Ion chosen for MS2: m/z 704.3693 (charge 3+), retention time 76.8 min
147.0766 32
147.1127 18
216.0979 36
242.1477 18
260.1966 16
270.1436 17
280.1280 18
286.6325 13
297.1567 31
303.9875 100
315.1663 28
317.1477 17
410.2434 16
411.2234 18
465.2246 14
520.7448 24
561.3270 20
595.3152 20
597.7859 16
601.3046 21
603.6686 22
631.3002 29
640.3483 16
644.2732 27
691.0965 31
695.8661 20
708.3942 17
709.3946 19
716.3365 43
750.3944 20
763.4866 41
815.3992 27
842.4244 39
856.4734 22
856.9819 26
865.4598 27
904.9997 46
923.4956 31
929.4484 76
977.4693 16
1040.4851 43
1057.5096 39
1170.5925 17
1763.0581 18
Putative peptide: QSVLGQLTNIQNVDM(ox)GHLK
Match confidence: 99%
Mods: oxidation on M15
Formula: C89H151N27O30S
Calculated monoisotopic mass: 2110.0841 Da
Observed mass: 2110.086 Da
Order not fixed by the main ion series: Q1-S2, G5-N9, M15-H17
Peak annotations: y1 at 147.11, b2 at 216.10, internal QL at 242.15, y2 at 260.20, b3-H2O at 297.16, b3 at 315.17, b4-H2O at 410.24, b4-NH3 at 411.22, y8 2+ at 465.22, y9-NH3 2+ at 520.74, b6-H2O at 595.32, y5 at 601.30, b7-H2O at 708.39, b7-NH3 at 709.39, y6 at 716.34, y7 at 815.40, y15 2+ at 842.42, b9-H2O at 923.50, y8 at 929.45, y9-NH3 at 1040.49, y9 at 1057.51, y10 at 1170.59

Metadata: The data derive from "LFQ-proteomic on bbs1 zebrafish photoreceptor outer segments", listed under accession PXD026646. Organism: Danio rerio. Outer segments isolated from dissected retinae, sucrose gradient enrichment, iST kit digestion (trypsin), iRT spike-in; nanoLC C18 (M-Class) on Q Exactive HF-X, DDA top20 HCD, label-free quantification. Recorded for this sample: material: photoreceptor outer segments (retina); genotype: bbs1 knockout; time: adult, 5 months; extract: sucrose gradient enriched outer segments. The proteins had been digested by trypsin. Fragmentation: HCD.